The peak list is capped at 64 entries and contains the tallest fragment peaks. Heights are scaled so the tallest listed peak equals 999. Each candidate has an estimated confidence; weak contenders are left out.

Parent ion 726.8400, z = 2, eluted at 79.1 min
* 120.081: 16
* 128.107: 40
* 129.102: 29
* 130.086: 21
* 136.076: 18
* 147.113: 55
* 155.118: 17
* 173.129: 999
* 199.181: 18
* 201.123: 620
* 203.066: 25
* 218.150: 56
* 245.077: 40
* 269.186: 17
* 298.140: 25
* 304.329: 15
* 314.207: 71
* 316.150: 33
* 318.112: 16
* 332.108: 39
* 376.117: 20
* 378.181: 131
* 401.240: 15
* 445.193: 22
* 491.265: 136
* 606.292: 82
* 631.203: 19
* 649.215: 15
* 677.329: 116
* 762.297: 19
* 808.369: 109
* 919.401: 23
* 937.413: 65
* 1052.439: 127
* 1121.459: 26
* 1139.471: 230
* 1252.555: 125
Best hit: SILSDEMADLC[Carbamidomethyl]AK
Probability: 0.99
Modified residues: carbamidomethylation on C11; Chemical formula: C59H101N15O23S2; Precursor mass error: +1.3 ppm; Explained intensity: 94%; Bond coverage: 11 of 12; Stretches of unproven order: S1-I2
Peak identities:
y1 147.113
y2 218.150
y3 378.181
y4 491.265
y5 606.292
y6 677.329
y7 808.369
y8 937.413
y9 1052.439
y10 1139.471
y11 1252.555
b2 201.123
b3 314.207
b4 401.240
y1-H2O 129.102
y1-NH3 130.086
y8-H2O 919.401
y10-H2O 1121.459
a2 173.129
int(SD) 203.066
int(DE) 245.077
int(LSD-H2O) 298.140
int(LSD) 316.150
int(MAD) 318.112
int(SDE) 332.108
int(DEM) 376.117
int(LSDE) 445.193

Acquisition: Digestion protease: trypsin. Measurements were performed with Q Exactive as the instrument.